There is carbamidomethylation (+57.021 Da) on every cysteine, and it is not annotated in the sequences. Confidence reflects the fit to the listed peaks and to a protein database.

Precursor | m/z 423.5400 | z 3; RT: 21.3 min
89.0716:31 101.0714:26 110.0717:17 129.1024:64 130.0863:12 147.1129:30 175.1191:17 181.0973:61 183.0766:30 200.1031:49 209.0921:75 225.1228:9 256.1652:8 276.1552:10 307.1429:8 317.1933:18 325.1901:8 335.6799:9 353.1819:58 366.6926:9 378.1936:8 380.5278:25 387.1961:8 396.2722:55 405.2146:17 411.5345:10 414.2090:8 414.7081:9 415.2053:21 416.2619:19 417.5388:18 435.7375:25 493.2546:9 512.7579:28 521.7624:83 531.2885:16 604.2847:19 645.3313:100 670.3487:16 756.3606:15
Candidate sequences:
- EPGDTVHKEEK, probability 90%
Mods: none
Precursor mass error: -4.9 ppm
Share of listed intensity explained: 40%
Cleavages seen: 7 of 10
Species: Homo sapiens
Measured neutral mass: 1267.598 Da
Residues whose order the peaks leave open: T5-V6, H7-E9
Explained peaks: y9 2+ = 521.7624 | b2-H2O = 209.0921 | y1-H2O = 129.1024 | y1 = 147.1129 | y9-H2O 2+ = 512.7579 | y7 2+ = 435.7375 | y10 3+ = 380.5278 | p-H2O 3+ = 417.5388 | H immonium = 110.0717 | y5 = 670.3487 | y1-NH3 = 130.0863 | y2 = 276.1552 | y5 2+ = 335.6799 | y8 2+ = 493.2546

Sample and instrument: Biological source: Homo sapiens. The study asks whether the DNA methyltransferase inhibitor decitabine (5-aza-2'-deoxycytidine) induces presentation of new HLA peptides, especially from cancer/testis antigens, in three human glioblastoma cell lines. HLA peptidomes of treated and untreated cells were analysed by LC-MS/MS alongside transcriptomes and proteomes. Experimental condition: material: glioblastoma cell line cells. Acquired with HCD fragmentation.